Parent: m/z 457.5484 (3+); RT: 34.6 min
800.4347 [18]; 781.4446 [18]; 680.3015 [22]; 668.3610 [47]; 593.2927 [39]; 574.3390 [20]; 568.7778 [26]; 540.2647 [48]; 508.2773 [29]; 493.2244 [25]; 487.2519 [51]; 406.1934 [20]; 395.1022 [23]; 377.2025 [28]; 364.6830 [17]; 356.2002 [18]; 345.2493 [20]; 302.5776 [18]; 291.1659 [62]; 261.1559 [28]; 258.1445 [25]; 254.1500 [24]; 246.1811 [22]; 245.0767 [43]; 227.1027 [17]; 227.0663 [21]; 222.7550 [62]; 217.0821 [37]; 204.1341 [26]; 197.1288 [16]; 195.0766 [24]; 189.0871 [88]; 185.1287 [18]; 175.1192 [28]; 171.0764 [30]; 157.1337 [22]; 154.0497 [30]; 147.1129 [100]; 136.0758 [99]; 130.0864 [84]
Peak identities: 147.11 y1 +K | 377.20 y3 +TE | 540.26 y4 +Y | 668.36 y5 +K | 781.44 y6 +L | 217.08 b2 +SE | 130.09 y1-NH3 | 258.14 y2-H2O | 568.78 y9-H2O++ | 189.09 a2 | 227.07 int. ED-H2O | 245.08 int. ED | 136.08 imm. Y
Sequence: SEEDELKYTEK (almost certain)
Precursor mass error: -1.1 ppm; Cleavages seen: 6 of 10; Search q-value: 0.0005; Protein match: Geranylgeranyl transferase type-2 subunit alpha (KK1_010923, A0A151TX80); Organism: Cajanus cajan; Neutral mass: 1369.623 Da

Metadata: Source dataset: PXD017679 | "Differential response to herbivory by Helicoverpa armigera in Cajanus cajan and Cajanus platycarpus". Species sampled: Cajanus cajan. Leaf protein extraction, FASP digestion with trypsin, C18 stage-tip cleanup, LC-MS/MS on Q Exactive HF. Sample conditions: material: leaf. Protease for the digest: trypsin. Data were collected on Q Exactive HF.